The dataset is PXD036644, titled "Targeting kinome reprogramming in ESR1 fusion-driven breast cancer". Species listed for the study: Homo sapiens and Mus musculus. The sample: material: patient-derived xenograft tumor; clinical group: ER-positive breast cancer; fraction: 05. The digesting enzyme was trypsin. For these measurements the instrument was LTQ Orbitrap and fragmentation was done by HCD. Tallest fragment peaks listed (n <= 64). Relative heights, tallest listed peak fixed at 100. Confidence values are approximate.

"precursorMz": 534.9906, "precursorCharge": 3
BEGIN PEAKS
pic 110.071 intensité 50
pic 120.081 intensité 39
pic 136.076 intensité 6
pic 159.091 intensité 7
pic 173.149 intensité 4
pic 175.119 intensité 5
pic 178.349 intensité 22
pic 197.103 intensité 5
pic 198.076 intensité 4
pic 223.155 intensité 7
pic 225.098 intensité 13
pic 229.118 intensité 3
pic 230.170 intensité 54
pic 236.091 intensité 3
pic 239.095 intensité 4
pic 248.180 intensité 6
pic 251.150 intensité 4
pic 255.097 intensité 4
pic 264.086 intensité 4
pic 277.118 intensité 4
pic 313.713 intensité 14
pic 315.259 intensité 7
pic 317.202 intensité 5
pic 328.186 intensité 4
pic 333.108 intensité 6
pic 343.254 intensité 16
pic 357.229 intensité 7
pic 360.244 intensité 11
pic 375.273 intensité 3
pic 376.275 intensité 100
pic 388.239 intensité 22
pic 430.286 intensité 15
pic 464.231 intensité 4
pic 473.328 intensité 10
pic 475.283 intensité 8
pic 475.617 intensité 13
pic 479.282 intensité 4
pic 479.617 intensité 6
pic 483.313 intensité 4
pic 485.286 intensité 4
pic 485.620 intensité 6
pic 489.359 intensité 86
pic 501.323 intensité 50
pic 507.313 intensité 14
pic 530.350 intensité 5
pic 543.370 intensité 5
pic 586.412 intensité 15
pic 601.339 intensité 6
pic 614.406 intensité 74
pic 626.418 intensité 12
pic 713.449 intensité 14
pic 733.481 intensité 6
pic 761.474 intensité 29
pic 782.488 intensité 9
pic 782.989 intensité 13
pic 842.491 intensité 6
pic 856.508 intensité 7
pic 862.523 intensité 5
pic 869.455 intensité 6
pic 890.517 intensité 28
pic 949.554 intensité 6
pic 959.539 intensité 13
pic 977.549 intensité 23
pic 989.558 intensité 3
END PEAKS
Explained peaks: 376.275 = y(1) +K[TMT6plex] | 489.359 = y(2) +I | 626.418 = y(3) +H | 313.713 = y(3) 2+ | 713.449 = y(4) +S | 357.229 = y(4) 2+ | 842.491 = y(5) +E | 989.558 = y(6) +F | 343.254 = b(1) +[TMT6plex]-L | 430.286 = b(2) +S | 501.323 = b(3) +A | 614.406 = b(4) +L | 761.474 = b(5) +F | 890.517 = b(6) +E | 977.549 = b(7) +S | 483.313 = b(3)-H2O | 959.539 = b(7)-H2O | 315.259 = a(1) | 473.328 = a(3) | 586.412 = a(4) | 733.481 = a(5) | 862.523 = a(6) | 949.554 = a(7) | 197.103 = int. SH-CO | 223.155 = int. HI-CO | 225.098 = int. SH | 251.150 = int. HI | 277.118 = int. FE | 110.071 = imm(H) | 120.081 = imm(F) | 230.170 = cleaved tag
Top hit: [TMT6plex]-LSALFESHIK[TMT6plex] (99%)
Formula: C69[13C]8H125N15[15N]2O19
Monoisotopic mass: 1601.9547 Da
Mass error: -2.9 ppm
Matched intensity: 76%
Bond coverage: 9 of 9
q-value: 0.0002
Source protein: Bromodomain and WD repeat-containing protein 3 (BRWD3, Q6RI45)
Protein positions: 1419-1428
Protein's organism: Homo sapiens
Stretches of unproven order: none